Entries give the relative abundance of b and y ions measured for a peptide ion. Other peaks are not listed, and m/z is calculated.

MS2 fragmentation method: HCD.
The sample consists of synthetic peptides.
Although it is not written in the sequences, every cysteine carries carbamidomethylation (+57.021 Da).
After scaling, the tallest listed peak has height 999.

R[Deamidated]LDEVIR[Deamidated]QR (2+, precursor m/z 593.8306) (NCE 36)
175.119, 619 y1+
271.176, 160 b2+
303.178, 569 y2+
460.263, 519 y3+
573.347, 999 y4+
672.415, 589 y5+
801.458, 320 y6+
916.485, 719 y7+
1029.569, 60 y8+

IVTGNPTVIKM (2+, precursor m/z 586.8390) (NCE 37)
150.058, 60 y1+
213.160, 839 b2+
278.153, 799 y2+
314.207, 110 b3+
391.237, 290 y3+
490.306, 150 y4+
582.325, 100 b6+
683.372, 240 b7+
688.406, 659 y6+
802.449, 80 y7+
859.471, 270 y8+
960.518, 999 y9+
1059.587, 190 y10+

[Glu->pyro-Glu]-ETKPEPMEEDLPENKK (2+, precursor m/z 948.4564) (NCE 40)
147.113, 140 y1+
213.087, 20 b2+
275.208, 230 y2+
341.182, 60 b3+
389.251, 340 y3+
438.235, 220 b4+
518.293, 70 y4+
567.277, 300 b5+
615.346, 999 y5+
664.330, 30 b6+
665.321, 80 y11++
728.430, 300 y6+
795.371, 50 b7+
843.457, 80 y7+
924.413, 70 b8+
972.500, 90 y8+
1053.456, 30 b9+
1101.542, 100 y9+
1168.483, 230 b10+
1232.583, 60 y10+
1281.567, 40 b11+
1329.635, 160 y11+
1555.731, 30 y13+

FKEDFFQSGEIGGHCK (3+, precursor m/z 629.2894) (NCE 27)
147.113, 40 y1+
276.171, 320 b2+
279.626, 120 y5++
307.143, 160 y2+
336.168, 240 y6++
405.213, 80 b3+
429.200, 200 y8++
444.202, 40 y3+
471.721, 160 b7++
472.716, 200 y9++
501.224, 160 y4+
515.237, 240 b8++
520.240, 120 b4+
558.245, 999 y5+
608.269, 160 b10++
610.280, 160 y11++
667.309, 280 b5+
671.329, 639 y6+
683.814, 200 y12++
741.328, 200 y13++
790.362, 40 b14++
800.372, 200 y7+
805.849, 919 y14++
814.377, 360 b6+
857.393, 440 y8+
869.896, 120 y15++
942.436, 200 b7+
944.425, 839 y9+
1029.468, 40 b8+
1072.484, 120 y10+
1086.489, 120 b9+
1215.532, 320 b10+

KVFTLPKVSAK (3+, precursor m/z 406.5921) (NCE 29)
147.113, 170 y1+
218.150, 60 y2+
228.171, 40 b2+
305.182, 190 y3+
315.203, 500 y6++
371.745, 80 y7++
375.239, 40 b3+
404.250, 370 y4+
422.269, 70 y8++
457.297, 20 b8++
476.287, 180 b4+
495.803, 460 y9++
532.345, 210 y5+
536.332, 80 b10++
545.337, 340 y10++
589.371, 150 b5+
629.398, 999 y6+
686.424, 50 b6+
742.482, 160 y7+
814.519, 20 b7+
843.530, 260 y8+
990.598, 40 y9+

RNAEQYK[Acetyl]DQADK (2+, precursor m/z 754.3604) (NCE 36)
147.113, 390 y1+
262.140, 460 y2+
271.151, 40 b2+
333.177, 280 y3+
342.188, 70 b3+
461.235, 150 y4+
466.733, 60 b7++
471.231, 320 b4+
524.246, 40 b8++
576.262, 130 y5+
599.290, 350 b5+
623.794, 20 b10++
746.368, 110 y6+
762.353, 470 b6+
909.431, 40 y7+
932.458, 300 b7+
1047.485, 999 b8+
1166.532, 10 y9+
1175.544, 180 b9+
1246.581, 100 b10+
1361.608, 220 b11+